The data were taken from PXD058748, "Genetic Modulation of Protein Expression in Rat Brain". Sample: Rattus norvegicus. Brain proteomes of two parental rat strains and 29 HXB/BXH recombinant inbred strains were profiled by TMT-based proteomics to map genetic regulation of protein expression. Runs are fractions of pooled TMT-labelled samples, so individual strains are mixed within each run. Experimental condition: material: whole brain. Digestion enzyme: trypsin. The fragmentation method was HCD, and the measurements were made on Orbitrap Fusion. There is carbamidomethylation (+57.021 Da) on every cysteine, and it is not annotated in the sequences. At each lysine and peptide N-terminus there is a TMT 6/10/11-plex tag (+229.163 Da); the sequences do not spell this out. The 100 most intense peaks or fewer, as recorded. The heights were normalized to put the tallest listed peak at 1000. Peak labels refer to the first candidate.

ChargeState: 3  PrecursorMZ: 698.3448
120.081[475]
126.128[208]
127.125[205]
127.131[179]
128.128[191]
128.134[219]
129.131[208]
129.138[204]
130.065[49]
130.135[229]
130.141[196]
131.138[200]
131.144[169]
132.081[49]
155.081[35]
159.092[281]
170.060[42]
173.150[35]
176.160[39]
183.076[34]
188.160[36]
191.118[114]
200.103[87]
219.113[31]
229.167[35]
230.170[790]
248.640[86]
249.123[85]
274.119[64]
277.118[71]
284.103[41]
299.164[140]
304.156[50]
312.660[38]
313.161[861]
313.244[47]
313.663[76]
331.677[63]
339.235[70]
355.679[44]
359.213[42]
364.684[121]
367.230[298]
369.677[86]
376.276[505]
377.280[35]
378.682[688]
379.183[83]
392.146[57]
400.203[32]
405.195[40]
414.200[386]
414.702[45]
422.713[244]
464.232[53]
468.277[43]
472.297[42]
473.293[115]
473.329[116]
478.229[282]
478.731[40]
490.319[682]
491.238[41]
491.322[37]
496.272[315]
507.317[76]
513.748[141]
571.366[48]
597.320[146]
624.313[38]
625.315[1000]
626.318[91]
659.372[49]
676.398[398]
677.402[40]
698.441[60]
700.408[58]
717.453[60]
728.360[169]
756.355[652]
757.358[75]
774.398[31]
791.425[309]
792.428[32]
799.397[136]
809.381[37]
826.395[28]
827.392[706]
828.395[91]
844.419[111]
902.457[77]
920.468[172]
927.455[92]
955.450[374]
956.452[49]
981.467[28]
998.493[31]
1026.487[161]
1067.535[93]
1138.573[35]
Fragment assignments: 376.28 y(1) | 490.32 y(2) | 676.40 y(3) | 791.43 y(4) | 920.47 y(5) | 1067.54 y(6) | 1138.57 y(7) | 367.23 b(1) | 496.27 b(2) | 248.64 b(2)++ | 625.32 b(3) | 313.16 b(3)++ | 756.36 b(4) | 378.68 b(4)++ | 827.39 b(5) | 414.20 b(5)++ | 955.45 b(6) | 478.23 b(6)++ | 1026.49 b(7) | 513.75 b(7)++ | 473.29 y(2)-NH3 | 659.37 y(3)-NH3 | 774.40 y(4)-NH3 | 902.46 y(5)-H2O | 304.16 b(3)-H2O++ | 369.68 b(4)-H2O++ | 809.38 b(5)-H2O | 405.20 b(5)-H2O++ | 339.24 a(1) | 468.28 a(2) | 597.32 a(3) | 728.36 a(4) | 799.40 a(5) | 927.46 a(6) | 998.49 a(7) | 191.12 int(AF-CO) | 200.10 int(AQ) | 219.11 int(AF) | 249.12 int(FE-CO) | 277.12 int(FE) | 392.15 int(FED) | 120.08 Imm-F | 159.09 Imm-W | 230.17 tag ion | 126.13 reporter ion | 127.13 reporter ion | 127.13 reporter ion | 128.13 reporter ion | 128.13 reporter ion | 129.13 reporter ion | 129.14 reporter ion | 130.14 reporter ion | 130.14 reporter ion | 131.14 reporter ion | 131.14 reporter ion | 313.66 b(3)++ isotope | 377.28 y(1) isotope | 379.18 b(4)++ isotope | 414.70 b(5)++ isotope | 478.73 b(6)++ isotope | 491.32 y(2) isotope | 626.32 b(3) isotope | 677.40 y(3) isotope | 757.36 b(4) isotope | 792.43 y(4) isotope | 828.40 b(5) isotope | 956.45 b(6) isotope
Proposed peptide: HEEMAQAFEDWNK
Estimated confidence: 99%
Calculated mass: 2092.0090 Da
Bonds covered: 12 of 12
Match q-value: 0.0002
Measured neutral mass: 2092.013 Da
Order not fixed by the main ion series: none